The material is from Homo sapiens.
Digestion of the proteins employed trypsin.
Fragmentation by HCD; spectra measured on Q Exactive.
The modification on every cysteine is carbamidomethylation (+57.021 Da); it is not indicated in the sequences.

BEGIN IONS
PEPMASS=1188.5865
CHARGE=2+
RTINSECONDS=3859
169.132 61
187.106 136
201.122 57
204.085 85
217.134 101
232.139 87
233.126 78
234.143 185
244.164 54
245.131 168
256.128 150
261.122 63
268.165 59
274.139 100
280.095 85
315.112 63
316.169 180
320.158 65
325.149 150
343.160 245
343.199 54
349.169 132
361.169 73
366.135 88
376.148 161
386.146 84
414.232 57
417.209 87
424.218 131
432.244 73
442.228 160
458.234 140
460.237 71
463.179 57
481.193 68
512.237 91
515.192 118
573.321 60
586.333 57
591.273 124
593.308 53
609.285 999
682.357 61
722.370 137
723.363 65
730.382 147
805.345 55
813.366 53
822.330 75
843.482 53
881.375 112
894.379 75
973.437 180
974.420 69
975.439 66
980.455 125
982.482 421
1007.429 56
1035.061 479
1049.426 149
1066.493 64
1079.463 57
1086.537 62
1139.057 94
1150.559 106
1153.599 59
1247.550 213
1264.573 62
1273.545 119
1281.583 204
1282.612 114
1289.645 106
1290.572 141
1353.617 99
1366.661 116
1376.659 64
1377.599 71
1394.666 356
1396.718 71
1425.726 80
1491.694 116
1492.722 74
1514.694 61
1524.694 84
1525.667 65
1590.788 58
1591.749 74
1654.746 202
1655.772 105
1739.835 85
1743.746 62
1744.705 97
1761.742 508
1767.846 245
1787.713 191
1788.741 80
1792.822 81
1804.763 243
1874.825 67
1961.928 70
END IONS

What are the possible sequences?
- LMAVNQEVSDHGLPYLPYDSK: 0.99

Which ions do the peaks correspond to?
[(217.134, "a2"), (234.143, "y2"), (245.131, "b2"), (268.165, "int(GLP)"), (316.169, "b3"), (349.169, "y3"), (376.148, "int(PYD)"), (463.179, "int(PYDS)"), (512.237, "y4"), (591.273, "y5-H2O"), (609.285, "y5"), (722.370, "y6"), (982.482, "y8"), (1264.573, "b12-NH3"), (1281.583, "b12"), (1289.645, "y11"), (1376.659, "b13-H2O"), (1394.666, "b13"), (1491.694, "y13"), (1590.788, "y14"), (1767.846, "b16"), (1961.928, "y17")]